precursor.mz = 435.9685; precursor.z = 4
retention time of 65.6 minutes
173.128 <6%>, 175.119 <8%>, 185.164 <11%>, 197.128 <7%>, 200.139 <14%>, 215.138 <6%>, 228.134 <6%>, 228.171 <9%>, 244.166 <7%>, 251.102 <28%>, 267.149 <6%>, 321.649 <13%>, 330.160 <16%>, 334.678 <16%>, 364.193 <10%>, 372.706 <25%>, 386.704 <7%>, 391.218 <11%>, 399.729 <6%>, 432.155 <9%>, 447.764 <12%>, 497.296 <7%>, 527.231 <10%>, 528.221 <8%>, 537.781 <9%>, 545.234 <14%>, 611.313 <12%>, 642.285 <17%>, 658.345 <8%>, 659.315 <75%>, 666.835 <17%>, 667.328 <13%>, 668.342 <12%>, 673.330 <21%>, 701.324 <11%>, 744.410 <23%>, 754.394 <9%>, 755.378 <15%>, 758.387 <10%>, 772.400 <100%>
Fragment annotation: 399.729 = y(7)++, 537.781 = y(9)++ +FE, 611.313 = y(10)++ +F, 391.218 = y(7)-NH3++, 666.835 = y(11)-NH3++, 364.193 = a(3)+
Suggested sequence: IDYQFFEDKHSAIK
Posterior probability: 60%
Runners-up: -
Precursor neutral mass: 1739.845 Da

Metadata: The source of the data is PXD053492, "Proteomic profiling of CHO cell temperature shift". Sample: Cricetulus griseus. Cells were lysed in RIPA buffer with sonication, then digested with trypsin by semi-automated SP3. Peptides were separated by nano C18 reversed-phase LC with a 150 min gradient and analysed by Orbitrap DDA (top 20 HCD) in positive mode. The sample: strain: CHO-K1 (monoclonal antibody producing); material: cells; medium: SFM-II; treatment: 37 °C (no shift). Enzyme: trypsin. Tandem mass spectra were obtained on Orbitrap Eclipse by means of HCD fragmentation.